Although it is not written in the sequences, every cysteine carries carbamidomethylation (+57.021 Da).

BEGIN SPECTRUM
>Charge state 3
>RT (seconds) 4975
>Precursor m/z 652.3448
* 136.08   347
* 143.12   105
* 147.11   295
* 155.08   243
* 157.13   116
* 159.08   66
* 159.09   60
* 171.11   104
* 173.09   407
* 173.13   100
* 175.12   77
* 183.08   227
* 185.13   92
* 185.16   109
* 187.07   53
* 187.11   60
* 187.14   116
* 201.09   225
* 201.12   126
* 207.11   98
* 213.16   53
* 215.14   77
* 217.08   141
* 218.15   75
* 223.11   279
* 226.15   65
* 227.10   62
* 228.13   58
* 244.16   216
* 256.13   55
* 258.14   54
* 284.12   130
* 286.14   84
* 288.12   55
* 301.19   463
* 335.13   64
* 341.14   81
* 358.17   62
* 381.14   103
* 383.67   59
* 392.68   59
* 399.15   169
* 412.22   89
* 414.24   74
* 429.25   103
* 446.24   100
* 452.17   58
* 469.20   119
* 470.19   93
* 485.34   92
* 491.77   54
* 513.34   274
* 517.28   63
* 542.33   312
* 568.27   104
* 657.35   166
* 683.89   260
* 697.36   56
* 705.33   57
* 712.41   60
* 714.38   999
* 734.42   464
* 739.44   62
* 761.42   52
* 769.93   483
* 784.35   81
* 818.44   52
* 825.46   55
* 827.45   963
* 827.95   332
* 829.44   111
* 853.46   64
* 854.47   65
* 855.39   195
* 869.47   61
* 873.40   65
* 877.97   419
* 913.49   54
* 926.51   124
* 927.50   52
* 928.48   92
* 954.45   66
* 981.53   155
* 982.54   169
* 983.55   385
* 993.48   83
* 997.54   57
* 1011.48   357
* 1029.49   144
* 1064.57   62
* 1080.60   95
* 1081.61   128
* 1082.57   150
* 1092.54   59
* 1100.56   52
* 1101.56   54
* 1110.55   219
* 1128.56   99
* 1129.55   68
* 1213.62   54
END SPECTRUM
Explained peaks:
  714.38 y7
  827.45 y8
  769.93 y16^2+
  734.42 y15^2+
  301.19 y3
  877.97 y18^2+
  173.09 a2
  983.55 y10
  1011.48 b11-18
  542.33 y5
  147.11 y1
  683.89 y14^2+
  155.08 internal GP
  183.08 b2-18
  201.09 b2
  1110.55 b12-18
  244.16 y2
  855.39 b9-18
  399.15 b4-18
  657.35 y6
  1029.49 b11
  217.08 internal TD
  284.12 b3-18
  185.16 internal VL-28
  143.12 internal AV-28
  171.11 internal AV
  429.25 y4
  1128.56 b12
  412.22 y4-17
  286.14 internal LGD
  784.35 b8-18
  414.24 y8^2+
  159.08 internal TG
  954.45 b10-18
  226.15 y2-18
  873.40 b9
  392.68 b8-18^2+
  228.13 internal AVG
  697.36 y7-17
  913.49 y19^2+
  213.16 internal VL
  187.07 internal DA
  818.44 y17-18^2+
  761.42 y16-17^2+
Proposed sequence: EATDATGRAVGVLGDLQGPK
Posterior probability: 99%
Other candidates: none
Mass error: +0.3 ppm | Matched intensity: 63% | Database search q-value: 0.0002 | Observed mass: 1954.013 Da | Order taken from the database: T3-D4, G7-A9

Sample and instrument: Recorded for this sample: organism: Homo sapiens; material: dental calculus (archaeological). The protein sample was treated with trypsin for digestion. Fragmentation by HCD; spectra measured on Q Exactive Plus.